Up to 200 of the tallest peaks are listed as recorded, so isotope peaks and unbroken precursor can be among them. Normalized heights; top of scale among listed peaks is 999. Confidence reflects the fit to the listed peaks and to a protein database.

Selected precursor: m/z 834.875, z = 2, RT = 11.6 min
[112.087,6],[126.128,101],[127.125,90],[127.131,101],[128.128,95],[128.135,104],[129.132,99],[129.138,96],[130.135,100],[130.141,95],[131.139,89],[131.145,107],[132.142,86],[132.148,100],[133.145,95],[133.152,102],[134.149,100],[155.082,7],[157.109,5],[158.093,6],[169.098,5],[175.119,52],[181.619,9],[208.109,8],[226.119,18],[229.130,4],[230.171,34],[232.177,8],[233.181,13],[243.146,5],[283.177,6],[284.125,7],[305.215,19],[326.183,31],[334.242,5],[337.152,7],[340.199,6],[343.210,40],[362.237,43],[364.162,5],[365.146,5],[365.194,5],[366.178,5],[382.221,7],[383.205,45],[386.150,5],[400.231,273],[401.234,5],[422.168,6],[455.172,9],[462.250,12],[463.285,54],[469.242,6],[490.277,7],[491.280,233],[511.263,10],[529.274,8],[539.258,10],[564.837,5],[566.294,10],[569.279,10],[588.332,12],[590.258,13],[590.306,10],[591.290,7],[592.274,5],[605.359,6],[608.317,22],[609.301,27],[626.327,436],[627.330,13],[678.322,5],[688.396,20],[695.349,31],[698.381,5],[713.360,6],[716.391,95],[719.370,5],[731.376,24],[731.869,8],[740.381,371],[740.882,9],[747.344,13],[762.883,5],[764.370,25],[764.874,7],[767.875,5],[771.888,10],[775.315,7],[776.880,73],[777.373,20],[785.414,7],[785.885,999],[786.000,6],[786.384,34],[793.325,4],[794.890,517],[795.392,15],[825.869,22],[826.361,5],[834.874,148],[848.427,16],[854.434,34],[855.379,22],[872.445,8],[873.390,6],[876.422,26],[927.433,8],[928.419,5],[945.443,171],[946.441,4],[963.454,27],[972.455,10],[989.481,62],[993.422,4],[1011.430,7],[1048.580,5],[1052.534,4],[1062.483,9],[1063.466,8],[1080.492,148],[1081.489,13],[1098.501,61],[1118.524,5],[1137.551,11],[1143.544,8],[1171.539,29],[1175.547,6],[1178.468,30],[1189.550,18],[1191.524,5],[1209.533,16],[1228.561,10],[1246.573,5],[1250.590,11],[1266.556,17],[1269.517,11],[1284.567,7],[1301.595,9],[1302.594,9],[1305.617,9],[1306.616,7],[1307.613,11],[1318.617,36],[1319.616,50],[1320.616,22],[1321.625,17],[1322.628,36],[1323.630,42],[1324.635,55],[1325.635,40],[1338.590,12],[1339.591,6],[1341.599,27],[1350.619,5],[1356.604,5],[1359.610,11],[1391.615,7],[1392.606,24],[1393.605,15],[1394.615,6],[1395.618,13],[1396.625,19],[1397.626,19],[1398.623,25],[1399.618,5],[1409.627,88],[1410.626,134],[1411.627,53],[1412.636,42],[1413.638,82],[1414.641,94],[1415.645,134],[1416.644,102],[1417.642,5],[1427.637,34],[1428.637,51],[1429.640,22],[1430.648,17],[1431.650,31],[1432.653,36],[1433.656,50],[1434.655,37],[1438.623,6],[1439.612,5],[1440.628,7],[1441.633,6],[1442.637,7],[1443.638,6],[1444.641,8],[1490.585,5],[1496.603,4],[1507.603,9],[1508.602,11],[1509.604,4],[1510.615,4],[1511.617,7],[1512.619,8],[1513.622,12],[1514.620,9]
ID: (+304.21)-GEPQC(+57.02)S(+79.97)PEGPAR, 0.99
Molecular formula: C59[13C]7H107N18[15N]2O26PS
Monoisotopic mass: 1667.7299 Da
Backbone bonds with an ion: 10 of 11
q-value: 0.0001
Source protein: Potassium/sodium hyperpolarization-activated cyclic nucleotide-gated channel 2 (Hcn2, O88703)
Protein's organism: Mus musculus
Precursor neutral mass: 1667.735 Da
Order taken from the database: P10-A11
Interpreted peaks: y1 (175.119), y3 (343.210), y4 (400.231), y5 (529.274), y6 (626.327), y7 (793.325), y10 (1178.468), b1 (362.237), b2 (491.280), b3 (588.332), b4 (716.391), b5 (876.422), b8 (1269.517), y1-H2O (157.109), y1-NH3 (158.093), y2-NH3 (229.130), y3-NH3 (326.183), y4-H2O (382.221), y4-NH3 (383.205), y5-H2O (511.263), y6-H2O (608.317), y6-NH3 (609.301), y7-H3PO4 (695.349), y7-H2O (775.315), y8-H3PO4 (855.379), y10-H3PO4 (1080.492), y11-H3PO4 (1209.533), b4-H2O (698.381), b6-H3PO4 (945.443), b8-H3PO4 (1171.539), b9-H3PO4 (1228.561), a1 (334.242), a2 (463.285), a4 (688.396), a5 (848.427), precursor-H3PO4++ (785.885), precursor-H2O++ (825.869), precursor++ (834.874), internal GP (155.082), internal PA (169.098), internal PQ (226.119), internal PEG (284.125), internal PQC(+57.02) (386.150), R-NH3 immonium (112.087), whole tag (305.215), tag reporter (126.128), tag reporter (127.125), tag reporter (127.131), tag reporter (128.128), tag reporter (128.135), tag reporter (129.132), tag reporter (129.138), tag reporter (130.135), tag reporter (130.141), tag reporter (131.139), tag reporter (131.145), tag reporter (132.142), tag reporter (132.148), tag reporter (133.145), tag reporter (133.152), tag reporter (134.149), y4 isotope (401.234), y6 isotope (627.330), precursor-H3PO4++ isotope (786.384), b6-H3PO4 isotope (946.441), y10-H3PO4 isotope (1081.489)

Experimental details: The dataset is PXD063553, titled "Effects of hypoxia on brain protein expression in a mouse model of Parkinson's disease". Taxon: Mus musculus. Sample details: strain: C57BL/6J; material: substantia nigra; extract: phosphopeptide enrichment (Fe-NTA); method: TMTpro multiplex, Orbitrap LC-MS/MS; mixed conditions: alpha-synuclein monomer or preformed fibril injection, normoxia (21% oxygen) or hypoxia (11% oxygen). The peptides come from proteins digested with trypsin. The data were collected using HCD fragmentation.